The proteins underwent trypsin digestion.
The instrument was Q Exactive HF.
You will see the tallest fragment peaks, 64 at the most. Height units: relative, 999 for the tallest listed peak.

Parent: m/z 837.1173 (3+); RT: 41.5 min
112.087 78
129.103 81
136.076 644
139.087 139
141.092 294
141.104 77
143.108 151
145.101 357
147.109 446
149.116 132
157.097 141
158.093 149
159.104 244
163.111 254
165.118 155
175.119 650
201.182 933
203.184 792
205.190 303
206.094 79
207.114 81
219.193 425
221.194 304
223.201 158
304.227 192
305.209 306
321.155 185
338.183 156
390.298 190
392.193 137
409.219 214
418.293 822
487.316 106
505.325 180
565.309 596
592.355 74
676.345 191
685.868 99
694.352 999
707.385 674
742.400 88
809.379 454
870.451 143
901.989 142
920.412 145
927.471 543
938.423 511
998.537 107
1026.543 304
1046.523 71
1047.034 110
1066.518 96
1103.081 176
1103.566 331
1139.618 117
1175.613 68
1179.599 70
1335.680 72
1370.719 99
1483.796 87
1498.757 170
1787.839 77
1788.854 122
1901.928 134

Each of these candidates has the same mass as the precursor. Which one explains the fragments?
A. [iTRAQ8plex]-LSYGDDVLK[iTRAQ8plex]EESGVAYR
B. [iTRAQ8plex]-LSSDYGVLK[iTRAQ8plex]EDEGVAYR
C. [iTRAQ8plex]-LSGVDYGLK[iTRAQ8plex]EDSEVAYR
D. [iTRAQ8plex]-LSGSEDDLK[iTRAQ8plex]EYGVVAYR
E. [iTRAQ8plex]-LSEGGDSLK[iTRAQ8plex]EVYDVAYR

B.

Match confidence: 99%
Ion assignments:
175.12,y1 +R
338.18,y2 +Y
409.22,y3 +A
565.31,y5 +GV
694.35,y6 +E
809.38,y7 +D
938.42,y8 +E
1370.72,y9 +K[iTRAQ8plex]
685.87,y9(2+)
1483.80,y10 +L
742.40,y10(2+)
901.99,y13(2+) +YGV
1046.52,y16(2+) +SSD
418.29,b1 +[iTRAQ8plex]-L
505.33,b2 +S
592.36,b3 +S
707.39,b4 +D
870.45,b5 +Y
927.47,b6 +G
1026.54,b7 +V
1139.62,b8 +L
158.09,y1-NH3
321.16,y2-NH3
392.19,y3-NH3
676.35,y6-H2O
920.41,y8-H2O
487.32,b2-H2O
390.30,a1
129.10,internal GV-CO
157.10,internal GV
112.09,imm R-NH3
136.08,imm Y
1047.03,y16(2+) 13C